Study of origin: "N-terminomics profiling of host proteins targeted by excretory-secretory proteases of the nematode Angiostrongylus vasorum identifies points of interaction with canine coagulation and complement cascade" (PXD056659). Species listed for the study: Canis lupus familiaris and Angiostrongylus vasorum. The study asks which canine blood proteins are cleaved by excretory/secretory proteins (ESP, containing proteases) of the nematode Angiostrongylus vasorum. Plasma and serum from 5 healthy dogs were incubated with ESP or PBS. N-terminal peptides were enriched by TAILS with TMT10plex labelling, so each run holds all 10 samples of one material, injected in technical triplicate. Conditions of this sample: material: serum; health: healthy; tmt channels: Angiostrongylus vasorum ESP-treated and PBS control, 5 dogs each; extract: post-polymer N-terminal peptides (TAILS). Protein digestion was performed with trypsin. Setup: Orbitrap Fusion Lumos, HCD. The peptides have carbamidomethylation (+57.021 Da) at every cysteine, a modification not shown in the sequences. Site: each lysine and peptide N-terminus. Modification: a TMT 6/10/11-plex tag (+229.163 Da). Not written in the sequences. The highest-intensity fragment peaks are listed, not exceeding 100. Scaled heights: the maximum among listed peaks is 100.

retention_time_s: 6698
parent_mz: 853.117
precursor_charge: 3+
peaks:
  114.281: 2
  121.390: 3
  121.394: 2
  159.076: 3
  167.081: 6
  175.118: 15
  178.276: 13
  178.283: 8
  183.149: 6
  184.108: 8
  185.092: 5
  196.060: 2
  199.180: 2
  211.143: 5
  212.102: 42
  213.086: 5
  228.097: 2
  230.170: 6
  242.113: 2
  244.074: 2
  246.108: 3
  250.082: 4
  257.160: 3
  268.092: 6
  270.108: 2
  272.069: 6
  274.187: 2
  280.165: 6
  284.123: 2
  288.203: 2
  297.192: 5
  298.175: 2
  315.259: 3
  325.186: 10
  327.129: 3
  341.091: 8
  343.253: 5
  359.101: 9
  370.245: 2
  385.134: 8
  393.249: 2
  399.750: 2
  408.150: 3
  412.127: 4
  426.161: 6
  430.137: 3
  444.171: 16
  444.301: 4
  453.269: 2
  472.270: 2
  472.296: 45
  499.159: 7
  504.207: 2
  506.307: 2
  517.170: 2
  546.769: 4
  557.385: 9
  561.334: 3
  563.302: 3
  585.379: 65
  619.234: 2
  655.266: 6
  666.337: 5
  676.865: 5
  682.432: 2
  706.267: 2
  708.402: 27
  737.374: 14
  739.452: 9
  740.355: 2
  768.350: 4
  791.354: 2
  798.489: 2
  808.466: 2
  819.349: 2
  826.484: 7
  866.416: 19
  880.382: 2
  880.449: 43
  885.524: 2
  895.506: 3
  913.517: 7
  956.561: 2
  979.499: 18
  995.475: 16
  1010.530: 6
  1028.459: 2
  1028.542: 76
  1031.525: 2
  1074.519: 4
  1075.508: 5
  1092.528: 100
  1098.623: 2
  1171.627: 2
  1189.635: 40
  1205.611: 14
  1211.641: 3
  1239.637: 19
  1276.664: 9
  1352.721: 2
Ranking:
- LEIPGSSDPNIIPDGDFSSLVR: firm, 99%
Calculated mass: 2556.3274 Da
Bonds covered: 17 of 21
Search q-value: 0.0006
Measured neutral mass: 2556.329 Da
Peak assignments: 1092.528 = y10, 1028.542 = b8, 585.379 = b3, 472.296 = b2, 880.449 = y8, 212.102 = internal-PN, 708.402 = y6, 1239.637 = b10, 995.475 = y9, 444.171 = internal-PGSSD, 175.118 = y1, 1205.611 = y11, 325.186 = internal-PNI, 557.385 = a3, 739.452 = b5, 184.108 = internal-PN-CO, 385.134 = internal-PDGD, 826.484 = b6, 913.517 = b7, 1010.530 = b8-H2O, 183.149 = internal-IP-CO, 230.170 = tag ion, 211.143 = internal-IP, 1075.508 = y10-NH3, 185.092 = internal-DP-CO, 213.086 = internal-DP, 343.253 = b1, 546.769 = y10 2+, 1074.519 = y10-H2O, 444.301 = a2, 895.506 = b7-H2O, 327.129 = internal-DPN, 561.334 = y5, 315.259 = a1, 1211.641 = a10, 257.160 = y2-NH3, 885.524 = a7, 798.489 = a6, 370.245 = y3-NH3, 619.234 = internal-PDGDFS, 274.187 = y2, 242.113 = internal-PGS, 1352.721 = b11, 270.108 = internal-PDG, 808.466 = b6-H2O, 682.432 = b4